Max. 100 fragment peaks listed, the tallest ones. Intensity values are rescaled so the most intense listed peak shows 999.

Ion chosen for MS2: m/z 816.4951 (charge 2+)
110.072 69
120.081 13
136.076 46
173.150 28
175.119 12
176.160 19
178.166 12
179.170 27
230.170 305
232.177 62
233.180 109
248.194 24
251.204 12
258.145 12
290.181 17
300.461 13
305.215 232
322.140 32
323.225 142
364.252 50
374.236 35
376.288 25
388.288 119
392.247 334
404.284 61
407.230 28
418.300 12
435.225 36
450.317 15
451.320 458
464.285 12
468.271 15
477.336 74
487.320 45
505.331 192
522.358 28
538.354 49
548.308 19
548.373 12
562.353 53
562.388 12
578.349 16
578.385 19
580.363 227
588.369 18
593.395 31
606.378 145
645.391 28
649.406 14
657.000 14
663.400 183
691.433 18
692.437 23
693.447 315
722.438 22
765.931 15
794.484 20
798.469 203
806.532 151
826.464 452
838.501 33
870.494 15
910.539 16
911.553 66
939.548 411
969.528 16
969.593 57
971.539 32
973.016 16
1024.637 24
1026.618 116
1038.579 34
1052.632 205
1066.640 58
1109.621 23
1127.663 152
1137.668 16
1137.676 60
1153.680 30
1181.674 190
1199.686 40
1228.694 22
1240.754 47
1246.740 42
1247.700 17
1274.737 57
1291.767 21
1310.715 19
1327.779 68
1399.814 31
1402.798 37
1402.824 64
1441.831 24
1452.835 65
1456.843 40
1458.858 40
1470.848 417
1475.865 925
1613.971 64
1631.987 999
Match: [TMTpro]-SITGYILEK[TMTpro] (confidence 99%)
Formula: C63[13C]14H128N12[15N]4O21; Calculated monoisotopic mass: 1630.9791 Da; Matched intensity: 59%; Cleavages seen: 8 of 8; From protein: Titin (TTN, A0A9F5I8Y1); Protein positions: 17719-17727; Species: Python bivittatus; Order not shown by the fragments: none
Fragment matches: 451.32 -> y1, 580.36 -> y2, 693.45 -> y3, 806.53 -> y4, 969.59 -> y5, 1026.62 -> y6, 1127.66 -> y7, 1240.75 -> y8, 392.25 -> b1, 505.33 -> b2, 606.38 -> b3, 663.40 -> b4, 826.46 -> b5, 939.55 -> b6, 1052.63 -> b7, 1181.67 -> b8, 562.35 -> y2-H2O, 487.32 -> b2-H2O, 588.37 -> b3-H2O, 645.39 -> b4-H2O, 364.25 -> a1, 477.34 -> a2, 578.39 -> a3, 798.47 -> a5, 911.55 -> a6, 1024.64 -> a7, 1153.68 -> a8, 1631.99 -> precursor, 322.14 -> internal TGY, 435.23 -> internal ITGY, 136.08 -> imm(Y), 305.22 -> whole tag

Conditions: The material is from Python bivittatus. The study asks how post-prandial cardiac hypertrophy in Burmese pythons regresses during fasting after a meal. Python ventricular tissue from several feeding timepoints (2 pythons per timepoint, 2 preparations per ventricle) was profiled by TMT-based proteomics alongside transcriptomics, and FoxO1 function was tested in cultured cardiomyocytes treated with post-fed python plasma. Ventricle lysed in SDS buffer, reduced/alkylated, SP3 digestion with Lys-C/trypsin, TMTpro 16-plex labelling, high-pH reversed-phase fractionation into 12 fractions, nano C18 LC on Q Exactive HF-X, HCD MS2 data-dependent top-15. The sample: material: heart ventricle tissue; mixed: pooled feeding timepoints (TMT multiplex). enzyme=trypsin. The instrument was Q Exactive HF-X. Where isotope peaks gave a fragment's charge, it was converted to its singly charged m/z.